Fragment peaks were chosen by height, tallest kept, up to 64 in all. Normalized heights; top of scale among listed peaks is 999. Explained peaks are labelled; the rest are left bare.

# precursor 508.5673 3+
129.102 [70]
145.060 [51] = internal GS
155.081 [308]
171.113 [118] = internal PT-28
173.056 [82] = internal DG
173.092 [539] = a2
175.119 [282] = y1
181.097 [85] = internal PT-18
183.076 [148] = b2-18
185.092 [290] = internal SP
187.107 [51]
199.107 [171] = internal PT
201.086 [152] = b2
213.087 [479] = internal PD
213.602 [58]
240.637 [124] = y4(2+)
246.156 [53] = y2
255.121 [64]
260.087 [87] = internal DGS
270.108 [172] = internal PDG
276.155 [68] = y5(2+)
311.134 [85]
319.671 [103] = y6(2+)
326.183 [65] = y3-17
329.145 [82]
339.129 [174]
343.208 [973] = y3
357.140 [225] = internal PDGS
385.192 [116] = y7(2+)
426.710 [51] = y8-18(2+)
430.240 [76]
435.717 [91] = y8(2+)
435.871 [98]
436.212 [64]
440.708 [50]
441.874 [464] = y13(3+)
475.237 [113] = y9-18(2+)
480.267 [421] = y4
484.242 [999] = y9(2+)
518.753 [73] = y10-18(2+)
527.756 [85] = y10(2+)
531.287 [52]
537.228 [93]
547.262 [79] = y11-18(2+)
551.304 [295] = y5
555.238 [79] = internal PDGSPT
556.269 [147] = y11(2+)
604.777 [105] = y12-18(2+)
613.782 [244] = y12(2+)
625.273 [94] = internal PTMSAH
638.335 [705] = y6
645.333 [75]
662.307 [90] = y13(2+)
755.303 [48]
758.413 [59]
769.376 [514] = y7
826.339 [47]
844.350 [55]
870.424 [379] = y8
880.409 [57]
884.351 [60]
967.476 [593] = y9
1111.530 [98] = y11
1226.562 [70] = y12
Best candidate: EAPDGSPTMSAHPAR, probability 99%
PTMs: none; Elemental formula: C62H98N20O23S; Mass error: -2.2 ppm; Share of listed intensity explained: 86%; Bonds covered: 13 of 14; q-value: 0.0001; Species: Marchantia polymorpha; Measured neutral mass: 1522.680 Da; Order taken from the database: E1-A2

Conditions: Biological source: Marchantia polymorpha. The peptides result from digestion with trypsin. Spectra from Orbitrap Exploris 480, fragmentation method HCD.